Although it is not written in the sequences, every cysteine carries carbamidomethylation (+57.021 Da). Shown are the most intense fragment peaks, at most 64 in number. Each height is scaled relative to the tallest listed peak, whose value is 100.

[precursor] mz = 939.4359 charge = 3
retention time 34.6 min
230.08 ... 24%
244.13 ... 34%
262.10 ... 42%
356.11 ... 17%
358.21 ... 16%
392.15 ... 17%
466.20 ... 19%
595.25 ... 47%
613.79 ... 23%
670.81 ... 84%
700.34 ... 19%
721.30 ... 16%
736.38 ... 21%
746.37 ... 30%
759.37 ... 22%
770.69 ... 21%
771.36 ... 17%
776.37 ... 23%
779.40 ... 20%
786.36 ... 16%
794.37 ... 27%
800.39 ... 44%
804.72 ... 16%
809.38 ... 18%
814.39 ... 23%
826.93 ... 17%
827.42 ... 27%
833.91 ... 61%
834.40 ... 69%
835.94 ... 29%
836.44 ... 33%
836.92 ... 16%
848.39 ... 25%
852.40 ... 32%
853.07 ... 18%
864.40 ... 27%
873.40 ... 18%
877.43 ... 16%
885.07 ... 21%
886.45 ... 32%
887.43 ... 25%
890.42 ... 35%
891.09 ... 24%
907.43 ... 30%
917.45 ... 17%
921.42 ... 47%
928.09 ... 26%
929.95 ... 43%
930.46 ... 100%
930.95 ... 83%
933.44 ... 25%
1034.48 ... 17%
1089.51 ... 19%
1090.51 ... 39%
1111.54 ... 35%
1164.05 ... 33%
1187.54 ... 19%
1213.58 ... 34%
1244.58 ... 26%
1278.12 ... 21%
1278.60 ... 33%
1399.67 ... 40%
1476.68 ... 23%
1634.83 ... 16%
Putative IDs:
1) NDVHEPHLFHNPEEKENLFVENE: near certain
Calculated monoisotopic mass: 2815.2838 Da
Mass error: +0.7 ppm
Matched intensity: 30%
Backbone bonds with an ion: 13 of 22
Neutral mass: 2815.286 Da
Matched peaks:
* 230.08 = b2
* 262.10 = y2
* 466.20 = b4
* 595.25 = b5
* 613.79 = b10(2+)
* 670.81 = b11(2+)
* 746.37 = PHLFHN internal
* 848.39 = b14(2+)
* 864.40 = y7
* 933.44 = precursor-18(3+)
* 1089.51 = b9
* 1090.51 = b18(2+)
* 1111.54 = y18(2+)
* 1164.05 = b19(2+)
* 1213.58 = b20(2+)
* 1244.58 = y20(2+)
* 1278.12 = b21(2+)
* 1476.68 = y12

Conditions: Experimental condition: run type: standard. Dissociation method: HCD. Source: synthetic peptides.